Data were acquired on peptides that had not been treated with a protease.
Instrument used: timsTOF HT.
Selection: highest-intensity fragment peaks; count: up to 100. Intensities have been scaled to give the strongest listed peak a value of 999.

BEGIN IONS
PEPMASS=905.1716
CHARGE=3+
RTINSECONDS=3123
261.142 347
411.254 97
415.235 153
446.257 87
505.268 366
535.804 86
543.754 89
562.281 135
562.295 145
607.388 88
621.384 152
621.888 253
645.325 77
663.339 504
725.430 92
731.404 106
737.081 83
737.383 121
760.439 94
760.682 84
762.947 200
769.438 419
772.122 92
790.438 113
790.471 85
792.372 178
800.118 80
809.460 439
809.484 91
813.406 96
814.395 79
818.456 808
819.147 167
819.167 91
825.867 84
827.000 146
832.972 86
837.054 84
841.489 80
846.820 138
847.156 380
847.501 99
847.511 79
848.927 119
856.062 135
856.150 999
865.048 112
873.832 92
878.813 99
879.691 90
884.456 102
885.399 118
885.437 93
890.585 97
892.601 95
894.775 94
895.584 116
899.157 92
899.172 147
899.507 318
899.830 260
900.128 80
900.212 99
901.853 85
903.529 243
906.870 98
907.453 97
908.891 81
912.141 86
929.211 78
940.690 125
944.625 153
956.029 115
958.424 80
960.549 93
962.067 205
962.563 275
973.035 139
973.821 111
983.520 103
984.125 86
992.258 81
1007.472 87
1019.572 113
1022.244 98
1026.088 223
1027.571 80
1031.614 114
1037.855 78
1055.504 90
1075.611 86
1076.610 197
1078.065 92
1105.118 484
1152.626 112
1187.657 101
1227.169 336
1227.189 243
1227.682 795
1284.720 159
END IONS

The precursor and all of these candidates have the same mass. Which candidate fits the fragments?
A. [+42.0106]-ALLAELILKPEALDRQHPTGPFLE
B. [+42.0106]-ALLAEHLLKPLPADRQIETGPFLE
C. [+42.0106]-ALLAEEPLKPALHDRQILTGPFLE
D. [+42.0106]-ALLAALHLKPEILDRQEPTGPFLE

Select B ([+42.0106]-ALLAEHLLKPLPADRQIETGPFLE). The matched b and y ions number 10 for A, 16 for B, 10 for C and 10 for D.

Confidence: 99%
What each peak is: {"261.142": "y2", "411.254": "b4", "415.235": "internal-GPFL", "505.268": "y4", "562.281": "y5", "621.384": "b11++", "645.325": "y6-H2O", "663.339": "y6", "762.947": "b14++", "790.438": "b7", "792.372": "y7", "899.172": "precursor-H2O+++", "899.507": "precursor-NH3+++", "903.529": "b8", "1026.088": "b18++", "1031.614": "b9", "1076.610": "b19++", "1105.118": "b20++", "1187.657": "y21++", "1227.189": "b22++"}